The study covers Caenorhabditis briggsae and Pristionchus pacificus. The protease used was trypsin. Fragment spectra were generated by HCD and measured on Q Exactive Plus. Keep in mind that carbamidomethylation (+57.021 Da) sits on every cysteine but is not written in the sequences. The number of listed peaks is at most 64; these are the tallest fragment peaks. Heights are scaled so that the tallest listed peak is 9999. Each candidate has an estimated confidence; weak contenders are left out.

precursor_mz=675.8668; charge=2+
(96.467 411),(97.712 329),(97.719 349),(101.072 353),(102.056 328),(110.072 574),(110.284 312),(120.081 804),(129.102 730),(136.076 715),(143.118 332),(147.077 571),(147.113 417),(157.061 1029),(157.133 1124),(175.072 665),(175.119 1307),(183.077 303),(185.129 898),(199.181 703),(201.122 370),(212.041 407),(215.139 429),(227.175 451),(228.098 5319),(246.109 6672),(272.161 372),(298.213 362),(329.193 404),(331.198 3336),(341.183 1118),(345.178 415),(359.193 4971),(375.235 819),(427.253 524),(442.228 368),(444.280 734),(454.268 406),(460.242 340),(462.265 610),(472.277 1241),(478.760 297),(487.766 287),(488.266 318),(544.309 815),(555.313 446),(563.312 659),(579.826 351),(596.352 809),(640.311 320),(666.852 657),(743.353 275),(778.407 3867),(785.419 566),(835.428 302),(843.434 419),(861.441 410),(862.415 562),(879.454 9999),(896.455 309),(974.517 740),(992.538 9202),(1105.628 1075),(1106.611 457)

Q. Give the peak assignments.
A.
| m/z | ion |
|---|---|
| 147.077 | a2 |
| 157.061 | b2-H2O |
| 157.133 | int(AI-CO) |
| 175.072 | b2 |
| 175.119 | y1 |
| 185.129 | int(AI) |
| 199.181 | int(IL-CO) |
| 201.122 | int(SL) |
| 215.139 | int(LT) |
| 227.175 | int(IL) |
| 228.098 | b3-H2O |
| 246.109 | b3 |
| 272.161 | int(SAI) |
| 298.213 | int(AIL) |
| 331.198 | a4 |
| 341.183 | b4-H2O |
| 359.193 | b4 |
| 375.235 | y3 |
| 444.280 | a5 |
| 454.268 | b5-H2O |
| 462.265 | y4 |
| 472.277 | b5 |
| 487.766 | y9-H2O^2 |
| 488.266 | y9-H2O^2 iso1 |
| 544.309 | y10-H2O^2 |
| 555.313 | b6-H2O |
| 563.312 | y5 |
| 579.826 | y11-H2O^2 |
| 778.407 | y7 |
| 861.441 | y8-H2O |
| 879.454 | y8 |
| 992.538 | y9 |
| 1105.628 | y10 |

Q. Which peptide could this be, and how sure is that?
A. SSAILTTNTSSLR (99%)

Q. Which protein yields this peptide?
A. 3-hydroxyacyl-CoA dehydrogenase (WBGene00111319, A0A2A6D013, Pristionchus pacificus), residues 1180 to 1192.